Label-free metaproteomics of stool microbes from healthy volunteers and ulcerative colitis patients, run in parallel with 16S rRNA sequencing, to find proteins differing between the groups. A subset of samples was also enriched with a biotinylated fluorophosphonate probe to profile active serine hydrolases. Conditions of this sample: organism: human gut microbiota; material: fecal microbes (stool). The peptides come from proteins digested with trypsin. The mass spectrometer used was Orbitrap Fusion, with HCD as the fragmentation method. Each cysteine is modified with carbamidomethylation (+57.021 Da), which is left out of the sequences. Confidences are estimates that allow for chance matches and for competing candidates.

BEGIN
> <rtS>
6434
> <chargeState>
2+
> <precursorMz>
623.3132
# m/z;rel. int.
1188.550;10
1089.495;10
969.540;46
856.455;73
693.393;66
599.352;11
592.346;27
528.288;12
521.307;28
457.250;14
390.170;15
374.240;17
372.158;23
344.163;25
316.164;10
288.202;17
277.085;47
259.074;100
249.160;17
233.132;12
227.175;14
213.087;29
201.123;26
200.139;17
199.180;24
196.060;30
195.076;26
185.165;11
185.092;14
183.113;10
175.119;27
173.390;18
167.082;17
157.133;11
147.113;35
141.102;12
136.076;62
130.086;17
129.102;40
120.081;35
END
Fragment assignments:
y1 +K 147.113
y3 +NI 374.240
y4 +F 521.307
y5 +A 592.346
y6 +T 693.393
y7 +Y 856.455
y8 +I 969.540
b2 +EM(ox) 277.085
b3 +I 390.170
y1-H2O 129.102
y1-NH3 130.086
b2-CH4SO 213.087
b2-H2O 259.074
b3-H2O 372.158
immonium F 120.081
immonium Y 136.076
Rank 1: EM(ox)IYTAFNIK - secure, 99%
PTMs: oxidation on M2; Chemical formula: C57H88N12O17S; Calculated mass: 1244.6111 Da; Share of listed intensity explained: 63%; Backbone bonds with an ion: 7 of 9; Neutral mass: 1244.612 Da